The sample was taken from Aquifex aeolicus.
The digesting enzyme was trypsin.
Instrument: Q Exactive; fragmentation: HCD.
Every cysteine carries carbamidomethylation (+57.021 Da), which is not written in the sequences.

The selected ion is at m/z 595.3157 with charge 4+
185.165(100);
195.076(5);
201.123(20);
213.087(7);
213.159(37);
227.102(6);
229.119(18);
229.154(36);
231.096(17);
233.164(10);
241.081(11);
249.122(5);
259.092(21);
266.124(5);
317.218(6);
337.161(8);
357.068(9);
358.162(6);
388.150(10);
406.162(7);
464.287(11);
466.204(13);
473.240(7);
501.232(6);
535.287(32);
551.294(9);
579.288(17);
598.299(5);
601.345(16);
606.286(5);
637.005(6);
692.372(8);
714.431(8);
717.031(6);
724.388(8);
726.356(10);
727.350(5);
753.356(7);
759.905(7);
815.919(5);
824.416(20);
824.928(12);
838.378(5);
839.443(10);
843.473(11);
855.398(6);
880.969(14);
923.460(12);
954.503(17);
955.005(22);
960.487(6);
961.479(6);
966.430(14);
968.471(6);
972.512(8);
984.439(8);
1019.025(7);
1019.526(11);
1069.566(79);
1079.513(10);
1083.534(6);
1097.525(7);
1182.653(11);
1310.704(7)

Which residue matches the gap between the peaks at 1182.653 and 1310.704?
For a gap of 128.051, the match is glutamine (Q), with residue mass 128.059.

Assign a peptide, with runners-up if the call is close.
{"IVEEFIEAHQIPEELHFAVK": "very high, 99%"}

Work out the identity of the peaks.
317.218 = y3 | 464.287 = y4 | 601.345 = y5 | 714.431 = y6 | 843.473 = y7 | 972.512 = y8 | 1069.566 = y9 | 535.287 = y9^2 | 1182.653 = y10 | 1310.704 = y11 | 724.388 = y12^2 | 759.905 = y13^2 | 880.969 = y15^2 | 954.503 = y16^2 | 1019.025 = y17^2 | 213.159 = b2 | 229.154 = y2-17 | 815.919 = y14-17^2 | 185.165 = a2 | 201.123 = internal VE-28 | 227.102 = internal PE | 229.119 = internal VE | 231.096 = internal EE-28 | 241.081 = internal EE-18 | 259.092 = internal EE | 266.124 = internal HQ | 337.161 = internal AHQ | 358.162 = internal VEE | 388.150 = internal EEF-18 | 406.162 = internal EEF | 466.204 = internal EAHQ | 606.286 = internal PEELH | 753.356 = internal PEELHF | 955.005 = y16^2 iso1 | 1019.526 = y17^2 iso1

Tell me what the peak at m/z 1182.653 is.
m/z 1182.653 = y10; the last 10 residues (IPEELHFAVK), charge 1+.